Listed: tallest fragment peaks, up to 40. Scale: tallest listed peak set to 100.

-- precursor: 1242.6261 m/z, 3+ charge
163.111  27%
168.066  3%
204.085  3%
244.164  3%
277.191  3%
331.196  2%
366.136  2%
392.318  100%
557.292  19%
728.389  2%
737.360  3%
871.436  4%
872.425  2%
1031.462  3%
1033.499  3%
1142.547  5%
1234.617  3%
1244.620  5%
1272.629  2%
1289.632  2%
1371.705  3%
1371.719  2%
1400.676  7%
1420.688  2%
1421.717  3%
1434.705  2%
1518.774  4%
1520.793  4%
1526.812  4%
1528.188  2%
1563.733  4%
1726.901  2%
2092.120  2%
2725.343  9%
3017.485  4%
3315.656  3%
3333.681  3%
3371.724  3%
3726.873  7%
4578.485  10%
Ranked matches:
1) FKDLGEENFK[+27.9949]ALVLIAFAQYLQQC[+57.0215]PFEDHVK: 30%
2) something else: 70%
Precursor neutral mass: 3724.856 Da
Peak annotations:
- 871.436: y7
- 1031.462: y8
- 1400.676: y11
- 1563.733: y12
- 1518.774: y25²⁺
- 1289.632: b11-H2O

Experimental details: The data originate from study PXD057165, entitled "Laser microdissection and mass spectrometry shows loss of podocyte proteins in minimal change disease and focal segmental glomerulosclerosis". The analysed material came from Homo sapiens. Recorded for this sample: material: kidney glomeruli (laser-microdissected, FFPE biopsy); clinical group: minimal change disease. Digested with trypsin. MS instrument: Q Exactive.